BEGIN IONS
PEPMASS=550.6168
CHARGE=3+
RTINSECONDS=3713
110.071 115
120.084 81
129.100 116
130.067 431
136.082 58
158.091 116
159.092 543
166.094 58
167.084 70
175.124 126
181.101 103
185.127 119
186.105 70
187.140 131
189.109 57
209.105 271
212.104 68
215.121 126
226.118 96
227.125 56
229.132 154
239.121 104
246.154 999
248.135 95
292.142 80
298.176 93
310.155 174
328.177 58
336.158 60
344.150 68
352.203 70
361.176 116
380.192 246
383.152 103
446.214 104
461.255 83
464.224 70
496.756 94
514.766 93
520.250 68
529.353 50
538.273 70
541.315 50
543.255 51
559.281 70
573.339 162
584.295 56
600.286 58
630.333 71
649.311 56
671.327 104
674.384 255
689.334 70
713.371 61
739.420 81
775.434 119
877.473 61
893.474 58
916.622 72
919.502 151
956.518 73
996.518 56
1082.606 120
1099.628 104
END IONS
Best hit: AHTPGPGAWTTLVDAR, probability 0.99
Modifications: none | Calculated mass: 1648.8322 Da | Precursor mass error: -2.2 ppm | Share of listed intensity explained: 51% | Bond coverage: 9 of 15 | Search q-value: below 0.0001 | Protein match: Methionyl-tRNA formyltransferase (fmt, Q8NQ47) | Position in protein: 230-245 | Species: Corynebacterium glutamicum | Observed mass: 1648.829 Da | Stretches of unproven order: A1-H2, P4-G5, P6-A8, L12-V13, A15-R16
Ions assigned: 246.154: y2 | 159.092: imm W | 209.105: b2 | 674.384: y6 | 380.192: int PGPGA | 310.155: b3 | 573.339: y5 | 229.132: y2-NH3 | 775.434: y7 | 361.176: y3 | 158.091: y1-NH3 | 110.071: imm H | 671.327: b8-H2O | 446.214: b5-H2O | 226.118: int PGA | 292.142: b3-H2O | 464.224: b5 | 689.334: b8 | 212.104: int GPG | 344.150: y3-NH3 | 600.286: b7-H2O

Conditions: Sample from Corynebacterium glutamicum ATCC 13032. Sample conditions: strain: ATCC 13032; genotype: wild type; material: cells; medium: glucose minimal medium; time: late exponential phase; treatment: regular iron; dose: 36 µM iron. Digested with trypsin. Which instrument? TripleTOF 6600.